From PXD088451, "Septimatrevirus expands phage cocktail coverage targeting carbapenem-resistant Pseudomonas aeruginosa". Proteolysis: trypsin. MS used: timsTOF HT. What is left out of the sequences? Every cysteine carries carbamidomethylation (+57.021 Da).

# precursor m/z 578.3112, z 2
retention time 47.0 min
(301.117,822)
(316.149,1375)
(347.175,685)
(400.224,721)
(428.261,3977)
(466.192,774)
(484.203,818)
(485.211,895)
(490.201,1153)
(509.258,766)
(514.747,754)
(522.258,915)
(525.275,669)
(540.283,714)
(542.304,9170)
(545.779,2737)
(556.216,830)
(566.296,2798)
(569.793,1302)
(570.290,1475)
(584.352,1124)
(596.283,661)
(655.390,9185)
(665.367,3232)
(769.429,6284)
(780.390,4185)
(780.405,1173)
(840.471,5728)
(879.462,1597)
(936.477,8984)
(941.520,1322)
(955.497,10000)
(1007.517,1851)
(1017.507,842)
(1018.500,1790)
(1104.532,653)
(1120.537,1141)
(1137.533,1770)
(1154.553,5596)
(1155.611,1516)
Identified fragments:
b3	316.149
y4	428.261
b5-NH3	484.203
y5-NH3	525.275
y5	542.304
precursor-NH3++	569.793
precursor-NH3++ iso1	570.290
y6	655.390
y7	769.429
y8	840.471
y9	955.497
precursor	1155.611
Proposed sequence: SLDANLNGPVR, 99%
PTMs: none | Chemical formula: C48H82N16O17 | Calculated monoisotopic mass: 1154.6044 Da | Share of listed intensity explained: 50% | Precursor neutral mass: 1154.608 Da
Probably co-isolated: M(+15.99)AGVDVGSFQK, 2+, precursor 577.78. Ions: y5 566.296, y7 780.390, y8 879.462, y9 936.477, y10 1007.517